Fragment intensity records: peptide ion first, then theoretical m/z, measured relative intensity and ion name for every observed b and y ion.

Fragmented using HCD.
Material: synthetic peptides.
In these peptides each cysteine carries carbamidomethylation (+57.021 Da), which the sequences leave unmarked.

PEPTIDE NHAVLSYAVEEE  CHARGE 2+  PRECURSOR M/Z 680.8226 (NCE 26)
148.06	465	y1
252.11	75	b2
277.10	297	y2
323.15	134	b3
393.20	91	b7++
406.15	205	y3
422.21	263	b4
428.72	494	b8++
478.25	254	b9++
505.21	79	y4
535.30	265	b5
542.77	101	b10++
576.25	35	y5
607.30	22	b11++
622.33	156	b6
739.31	12	y6
785.39	198	b7
826.35	13	y7
856.43	999	b8
955.50	602	b9
1084.54	352	b10
1213.58	67	b11

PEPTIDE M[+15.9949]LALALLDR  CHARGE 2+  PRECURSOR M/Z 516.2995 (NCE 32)
175.12	195	y1
258.66	2	y4++
261.13	534	b2
290.15	48	y2
332.16	453	b3
350.72	6	y6++
403.23	111	y3
445.25	31	b4
516.31	286	y4
587.35	548	y5
629.37	7	b6
700.44	679	y6
771.47	999	y7
884.56	115	y8

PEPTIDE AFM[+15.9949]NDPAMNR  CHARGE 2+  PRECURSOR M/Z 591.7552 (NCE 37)
175.12	133	y1
219.11	77	b2
289.16	52	y2
294.65	23	y5++
366.15	40	b3
420.20	58	y3
491.24	48	y4
588.29	999	y5
703.32	67	y6
817.36	128	y7
964.40	43	y8

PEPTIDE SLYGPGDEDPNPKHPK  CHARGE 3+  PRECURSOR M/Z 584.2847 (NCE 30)
147.11	28	y1
201.12	315	b2
244.17	259	y2
303.69	12	y5++
364.19	58	b3
381.22	79	y3
409.24	363	y7++
421.21	59	b4
531.27	72	y9++
588.79	36	y10++
606.37	95	y5
617.30	88	y11++
665.82	691	y12++
694.33	999	y13++
754.34	54	b14++
775.87	792	y14++
817.47	181	y7
932.49	31	y8
1061.54	31	y9

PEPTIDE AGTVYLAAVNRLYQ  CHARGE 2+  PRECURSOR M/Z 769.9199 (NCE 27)
129.07	125	b2
147.08	88	y1
230.11	243	b3
310.14	168	y2
329.18	247	b4
423.22	14	y3
432.24	5	y7++
492.25	196	b5
558.81	375	b11++
579.32	76	y4
605.33	172	b6
615.35	53	b12++
676.37	173	b7
693.37	364	y5
696.89	27	b13++
747.40	103	b8
792.44	394	y6
863.47	679	y7
934.51	999	y8
960.51	10	b10
1047.59	564	y9
1116.62	102	b11
1210.66	581	y10
1229.70	267	b12
1309.73	36	y11
1392.76	93	b13

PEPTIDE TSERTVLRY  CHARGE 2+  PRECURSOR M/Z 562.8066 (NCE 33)
182.08	337	y1
189.09	300	b2
338.18	197	y2
404.25	605	y6++
451.27	177	y3
468.77	123	y7++
472.27	999	b8++
474.23	153	b4
512.28	106	y8++
550.33	202	y4
575.28	82	b5
651.38	523	y5
674.35	283	b6
787.43	517	b7

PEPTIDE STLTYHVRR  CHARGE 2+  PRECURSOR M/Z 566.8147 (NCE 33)
175.12	999	y1
189.09	272	b2
365.71	139	y5++
416.23	156	y6++
472.77	171	y7++
566.28	504	b5
730.41	148	y5
831.46	147	y6
958.51	290	b8